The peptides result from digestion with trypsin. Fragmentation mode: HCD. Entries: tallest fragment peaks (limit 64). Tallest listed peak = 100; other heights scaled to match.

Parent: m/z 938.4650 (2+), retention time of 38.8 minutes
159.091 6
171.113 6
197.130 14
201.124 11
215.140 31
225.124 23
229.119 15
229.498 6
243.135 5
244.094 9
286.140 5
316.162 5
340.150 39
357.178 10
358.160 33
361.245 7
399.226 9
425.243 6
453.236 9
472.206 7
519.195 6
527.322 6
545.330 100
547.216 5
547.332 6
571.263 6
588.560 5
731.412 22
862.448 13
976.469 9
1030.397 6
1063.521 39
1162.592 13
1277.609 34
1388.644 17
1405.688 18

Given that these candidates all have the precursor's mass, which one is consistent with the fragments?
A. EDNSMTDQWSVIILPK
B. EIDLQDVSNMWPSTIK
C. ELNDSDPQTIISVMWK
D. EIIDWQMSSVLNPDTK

Option B: EIDLQDVSNMWPSTIK. Matched b and y ions per candidate: 0 for A, 10 for B, 3 for C and 2 for D.

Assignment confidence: 0.99
What each peak is:
545.33: y5
1063.52: y9
340.15: b3-H2O
1277.61: y11
358.16: b3
215.14: a2
225.12: b2-H2O
731.41: y6
1405.69: y12
1388.64: y12-NH3
229.12: internal ID
1162.59: y10
862.45: y7
201.12: internal ID-CO
357.18: internal DLQ
244.09: internal QD
453.24: b4-H2O
399.23: internal PSTI
472.21: internal DLQD
361.25: y3
527.32: y5-H2O
159.09: W immonium
243.14: b2
286.14: internal PST